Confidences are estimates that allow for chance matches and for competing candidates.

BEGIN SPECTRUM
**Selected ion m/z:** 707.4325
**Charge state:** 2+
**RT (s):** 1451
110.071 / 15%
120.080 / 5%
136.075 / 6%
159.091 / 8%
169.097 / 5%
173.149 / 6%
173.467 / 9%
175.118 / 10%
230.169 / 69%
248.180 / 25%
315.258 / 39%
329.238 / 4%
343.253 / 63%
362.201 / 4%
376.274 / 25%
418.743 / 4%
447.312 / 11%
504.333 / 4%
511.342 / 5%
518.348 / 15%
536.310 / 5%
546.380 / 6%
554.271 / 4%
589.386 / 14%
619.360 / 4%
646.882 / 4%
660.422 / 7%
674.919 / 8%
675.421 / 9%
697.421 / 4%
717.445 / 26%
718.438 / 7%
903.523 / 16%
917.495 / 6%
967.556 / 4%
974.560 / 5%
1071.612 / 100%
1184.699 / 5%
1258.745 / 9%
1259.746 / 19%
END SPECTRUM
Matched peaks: [(159.091, "immonium W"), (169.097, "internal PA"), (230.169, "intact tag"), (315.258, "a1"), (343.253, "b1"), (376.274, "y1"), (447.312, "y2"), (511.342, "b3"), (518.348, "y3"), (536.310, "y9^2+"), (554.271, "internal PAWGAA"), (589.386, "y4"), (660.422, "y5"), (697.421, "b4"), (717.445, "y6"), (903.523, "y7"), (967.556, "b8"), (974.560, "y8"), (1071.612, "y9")]
Likeliest peptide: [TMT6plex]-IPAWGAAAAK[TMT6plex]
Confidence: 99%
Monoisotopic mass: 1412.8546 Da; Share of listed intensity explained: 71%; Backbone bonds with an ion: 9 of 9; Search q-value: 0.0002; Protein: Major facilitator superfamily (MFS) profile domain-containing protein (CTHT_0000710, G0RYV5); Protein positions: 210-219; Neutral mass: 1412.850 Da

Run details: Material from Thermochaetoides thermophila was analysed. Experimental condition: strain: CGMCC 3.17990; material: mycelium; medium: CCM medium; time: 3 days growth; temperature: 30, 50 and 55 °C mixed in one TMT set; fraction: 10. Cleavage enzyme: trypsin. Acquired on Q Exactive Plus with HCD.